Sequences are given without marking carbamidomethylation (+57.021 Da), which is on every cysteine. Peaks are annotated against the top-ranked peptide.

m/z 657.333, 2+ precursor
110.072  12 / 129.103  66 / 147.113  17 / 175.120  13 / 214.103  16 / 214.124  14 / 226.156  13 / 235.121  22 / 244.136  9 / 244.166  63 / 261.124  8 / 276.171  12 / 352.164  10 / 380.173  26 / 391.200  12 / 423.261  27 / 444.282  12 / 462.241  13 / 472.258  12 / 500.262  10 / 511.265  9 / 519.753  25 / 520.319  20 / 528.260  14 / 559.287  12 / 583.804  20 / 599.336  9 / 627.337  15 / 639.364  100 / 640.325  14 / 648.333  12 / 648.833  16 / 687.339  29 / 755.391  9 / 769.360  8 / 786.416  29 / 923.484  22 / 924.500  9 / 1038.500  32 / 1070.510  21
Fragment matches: imm(H) 110.07; y1-H2O 129.10; y1 147.11; y2-H2O 226.16; y2 244.17; b2 276.17; int DHV 352.16; b3 391.20; y8^2+ 462.24; y4 472.26; a4 500.26; y9^2+ 519.75; b4 528.26; y5 559.29; y10^2+ 583.80; a5 599.34; b5 627.34; prec-H2O^2+ 648.33; prec-NH3^2+ 648.83; y6 687.34; b6 755.39; y7 786.42; y8 923.48; y9 1038.50; b9 1070.51
First choice: FKDHVQSNNPK (0.99)
Molecular formula: C57H88N18O18
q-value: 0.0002
Protein match: Pre-mRNA-processing factor 39 (prpf39, Q1JPZ7)
Precursor neutral mass: 1312.651 Da

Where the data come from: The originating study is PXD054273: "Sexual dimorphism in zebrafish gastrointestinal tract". The analysed material came from Danio rerio. Conditions of this sample: material: gastrointestinal tract. Protein cleavage by trypsin. Mass spectrometer: Q Exactive HF. Fragmentation method: HCD.